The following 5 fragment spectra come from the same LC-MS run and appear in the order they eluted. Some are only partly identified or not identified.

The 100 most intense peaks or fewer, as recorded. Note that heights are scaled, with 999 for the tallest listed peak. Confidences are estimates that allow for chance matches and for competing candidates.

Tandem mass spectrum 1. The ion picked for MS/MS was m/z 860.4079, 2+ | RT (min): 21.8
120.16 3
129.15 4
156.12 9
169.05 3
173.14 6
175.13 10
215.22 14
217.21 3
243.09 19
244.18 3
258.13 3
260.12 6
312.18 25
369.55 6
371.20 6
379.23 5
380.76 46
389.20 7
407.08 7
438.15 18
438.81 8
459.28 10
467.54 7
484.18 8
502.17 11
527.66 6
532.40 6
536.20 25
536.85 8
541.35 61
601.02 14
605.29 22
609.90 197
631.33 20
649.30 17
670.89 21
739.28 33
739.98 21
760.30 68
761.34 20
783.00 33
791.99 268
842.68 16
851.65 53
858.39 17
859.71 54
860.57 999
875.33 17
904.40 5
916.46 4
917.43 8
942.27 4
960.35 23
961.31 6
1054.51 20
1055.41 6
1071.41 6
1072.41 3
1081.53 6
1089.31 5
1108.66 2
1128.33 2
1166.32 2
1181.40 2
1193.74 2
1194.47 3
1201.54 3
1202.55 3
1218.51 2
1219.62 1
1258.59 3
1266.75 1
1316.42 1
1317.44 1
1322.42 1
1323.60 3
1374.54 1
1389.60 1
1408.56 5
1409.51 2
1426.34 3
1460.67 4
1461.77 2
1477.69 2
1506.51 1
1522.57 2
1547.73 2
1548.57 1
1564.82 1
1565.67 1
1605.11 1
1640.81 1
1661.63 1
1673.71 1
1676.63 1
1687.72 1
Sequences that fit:
1. IESGDFPVN(deam)EYRRH (0.99)
Peak identities:
156.12 → y1+
215.22 → a2+
243.09 → b2+
312.18 → y2+
484.18 → b5-H2O+
502.17 → b5+
536.20 → y8++
609.90 → y9++
649.30 → b6+
739.28 → y12++
760.30 → y5+
761.34 → y5+ isotope
783.00 → b13++
851.65 → p-H2O++
858.39 → y6-NH3+
875.33 → y6+
960.35 → b9+
961.31 → b9+ isotope
1054.51 → y8-NH3+
1055.41 → y8-NH3+ isotope

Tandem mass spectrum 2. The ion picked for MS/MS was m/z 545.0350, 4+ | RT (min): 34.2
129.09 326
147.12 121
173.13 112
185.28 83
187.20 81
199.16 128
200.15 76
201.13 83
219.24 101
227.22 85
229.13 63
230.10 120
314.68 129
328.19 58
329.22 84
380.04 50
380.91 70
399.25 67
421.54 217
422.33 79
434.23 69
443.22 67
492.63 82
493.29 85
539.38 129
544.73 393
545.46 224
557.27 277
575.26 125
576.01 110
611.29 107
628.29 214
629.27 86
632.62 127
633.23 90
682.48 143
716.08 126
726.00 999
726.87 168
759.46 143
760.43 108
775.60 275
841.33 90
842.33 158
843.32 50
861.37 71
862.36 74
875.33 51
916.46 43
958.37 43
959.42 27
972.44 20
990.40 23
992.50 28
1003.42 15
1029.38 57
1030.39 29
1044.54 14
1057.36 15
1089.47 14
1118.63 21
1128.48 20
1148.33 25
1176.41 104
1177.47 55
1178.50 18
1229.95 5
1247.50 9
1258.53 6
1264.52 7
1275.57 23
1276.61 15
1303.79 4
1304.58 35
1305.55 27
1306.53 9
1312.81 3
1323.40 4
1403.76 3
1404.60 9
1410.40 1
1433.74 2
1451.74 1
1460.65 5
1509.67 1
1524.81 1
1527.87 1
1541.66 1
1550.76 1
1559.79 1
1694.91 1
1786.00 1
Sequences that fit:
1. TQVNNAVSVDEK(ac)DIEAFKK (0.75)
2. anything else (0.25)
Peak identities:
129.09 → y1-H2O+
147.12 → y1+
230.10 → b2+
314.68 → b6++
329.22 → b3+
443.22 → b4+
493.29 → y4+
539.38 → b5-H2O+
557.27 → b5+
575.26 → y9++
611.29 → b6-NH3+ or y16-H2O+++
628.29 → b6+
629.27 → b6+ isotope
632.62 → y10++
682.48 → y11++
726.00 → y12++
775.60 → y13++

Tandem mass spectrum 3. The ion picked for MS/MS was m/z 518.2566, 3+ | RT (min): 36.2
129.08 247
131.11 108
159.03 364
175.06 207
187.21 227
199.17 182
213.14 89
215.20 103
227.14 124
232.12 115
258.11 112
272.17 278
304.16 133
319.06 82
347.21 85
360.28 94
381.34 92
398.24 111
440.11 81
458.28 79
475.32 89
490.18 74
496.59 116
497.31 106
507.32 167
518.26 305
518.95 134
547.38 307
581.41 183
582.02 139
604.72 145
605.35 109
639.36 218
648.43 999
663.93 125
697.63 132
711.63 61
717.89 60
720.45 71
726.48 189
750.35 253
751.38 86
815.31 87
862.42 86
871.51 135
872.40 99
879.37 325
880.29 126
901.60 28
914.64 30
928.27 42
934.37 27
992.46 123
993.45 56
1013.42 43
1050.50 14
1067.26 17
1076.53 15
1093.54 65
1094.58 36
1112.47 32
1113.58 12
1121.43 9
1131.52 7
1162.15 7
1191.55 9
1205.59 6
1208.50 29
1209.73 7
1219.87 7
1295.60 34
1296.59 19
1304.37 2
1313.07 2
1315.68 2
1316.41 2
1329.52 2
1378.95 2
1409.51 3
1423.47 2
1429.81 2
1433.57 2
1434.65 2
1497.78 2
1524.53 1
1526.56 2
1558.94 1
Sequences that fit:
1. TGVSN(deam)TLENEFKGR (0.95)
Peak identities:
131.11 → a2+
159.03 → b2+
175.06 → y1+
232.12 → y2+
258.11 → b3+
360.28 → y3+
440.11 → y7++
490.18 → y4-NH3+
496.59 → y8++
507.32 → y4+
547.38 → y9++
604.72 → y10++
639.36 → y11-H2O++
648.43 → y11++
697.63 → y12++
726.48 → y13++
750.35 → y6+
751.38 → y6+ isotope
879.37 → y7+
880.29 → y7+ isotope
992.46 → y8+
993.45 → y8+ isotope
1093.54 → y9+
1094.58 → y9+ isotope
1208.50 → y10+
1295.60 → y11+
1296.59 → y11+ isotope

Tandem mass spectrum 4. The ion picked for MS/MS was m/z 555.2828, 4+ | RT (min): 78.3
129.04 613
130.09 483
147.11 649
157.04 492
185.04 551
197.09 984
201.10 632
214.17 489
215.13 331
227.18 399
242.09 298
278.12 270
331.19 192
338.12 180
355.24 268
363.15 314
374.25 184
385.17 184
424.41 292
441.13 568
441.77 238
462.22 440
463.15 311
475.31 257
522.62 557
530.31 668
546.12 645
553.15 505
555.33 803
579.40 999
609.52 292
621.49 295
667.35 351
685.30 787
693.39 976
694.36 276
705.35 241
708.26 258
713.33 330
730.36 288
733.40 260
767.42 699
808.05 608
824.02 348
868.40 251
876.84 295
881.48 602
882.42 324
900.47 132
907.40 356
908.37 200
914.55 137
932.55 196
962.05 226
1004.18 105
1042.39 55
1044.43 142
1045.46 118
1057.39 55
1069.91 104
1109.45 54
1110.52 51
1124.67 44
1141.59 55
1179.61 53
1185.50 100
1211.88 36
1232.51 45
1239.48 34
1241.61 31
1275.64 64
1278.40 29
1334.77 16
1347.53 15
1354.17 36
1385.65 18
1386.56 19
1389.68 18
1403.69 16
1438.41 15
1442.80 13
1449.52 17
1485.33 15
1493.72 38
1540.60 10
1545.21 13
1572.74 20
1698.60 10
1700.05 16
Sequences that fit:
1. QLLTDNM(ox)DILHAMKDALMK isolated at M+1 (0.99)
Peak identities:
129.04 → y1-H2O+
147.11 → y1+
214.17 → a2+
242.09 → b2+
278.12 → y2+
338.12 → b3-NH3+
355.24 → b3+
374.25 → y3-NH3+
424.41 → y11+++
462.22 → y4+
522.62 → y9++
579.40 → y10++
667.35 → b6-H2O+
685.30 → b6+
693.39 → y12++
705.35 → y6+
824.02 → y14++
881.48 → y15++
907.40 → y8+
908.37 → y8+ isotope
1042.39 → b9-H2O+
1044.43 → y9+
1045.46 → y9+ isotope
1385.65 → y12+
1386.56 → y12+ isotope

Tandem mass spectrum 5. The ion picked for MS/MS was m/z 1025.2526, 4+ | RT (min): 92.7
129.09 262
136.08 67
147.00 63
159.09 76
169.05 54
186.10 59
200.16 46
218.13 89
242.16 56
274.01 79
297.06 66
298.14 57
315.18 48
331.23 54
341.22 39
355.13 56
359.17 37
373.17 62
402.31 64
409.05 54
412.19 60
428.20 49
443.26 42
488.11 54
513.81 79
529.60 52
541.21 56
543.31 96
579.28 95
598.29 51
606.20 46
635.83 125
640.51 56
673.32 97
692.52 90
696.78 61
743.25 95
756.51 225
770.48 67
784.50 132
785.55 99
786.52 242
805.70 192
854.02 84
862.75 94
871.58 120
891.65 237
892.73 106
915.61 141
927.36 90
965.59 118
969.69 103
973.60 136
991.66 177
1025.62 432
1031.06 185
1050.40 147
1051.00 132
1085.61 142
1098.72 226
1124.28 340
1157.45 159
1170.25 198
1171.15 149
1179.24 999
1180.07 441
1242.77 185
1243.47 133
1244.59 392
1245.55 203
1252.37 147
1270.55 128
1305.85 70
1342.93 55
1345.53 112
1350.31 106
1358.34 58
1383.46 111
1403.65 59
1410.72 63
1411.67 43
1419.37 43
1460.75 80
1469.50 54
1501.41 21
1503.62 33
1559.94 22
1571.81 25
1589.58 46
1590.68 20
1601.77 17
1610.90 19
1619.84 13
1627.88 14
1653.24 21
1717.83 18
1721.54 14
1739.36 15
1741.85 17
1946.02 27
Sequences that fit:
1. TGDVDGKPAAGGMLLQVMPAQN(deam)AQQDDFDHLATLTETIK (0.70)
2. TGDVDGKPAAGGMLLQVMPAQNAQ(deam)QDDFDHLATLTETIK (0.05)
3. TGDVDGKPAAGGMLLQVMPAQNAQQ(deam)DDFDHLATLTETIK (0.05)
4. anything else (0.20)
These differ only in where the modification sits.
Peak identities, taking the likeliest candidate:
129.09 → y1-H2O+
147.00 → y1+
159.09 → b2+
242.16 → y2-H2O+
274.01 → b3+
355.13 → b4-H2O+
373.17 → b4+
488.11 → b5+
513.81 → b12++
579.28 → b13++
635.83 → b14++
673.32 → b7+
692.52 → b15++
756.51 → b16++
770.48 → b8+
786.52 → y21+++
805.70 → y7+ or b17++
871.58 → b18++
969.69 → b11+
973.60 → y17++
1031.06 → y18++
1098.72 → b32+++
1157.45 → b13+
1170.25 → y21-H2O++ or b34+++
1179.24 → y21++
1242.77 → y35+++
1244.59 → y22++
1270.55 → b14+
1358.34 → y24++
1383.46 → b15+
1503.62 → y13+
1610.90 → b17+
1741.85 → b18+
1946.02 → y17+

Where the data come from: enzyme=trypsin. Measured on Orbitrap Fusion (HCD). Low-resolution MS/MS; allow 0.5 m/z on fragment masses.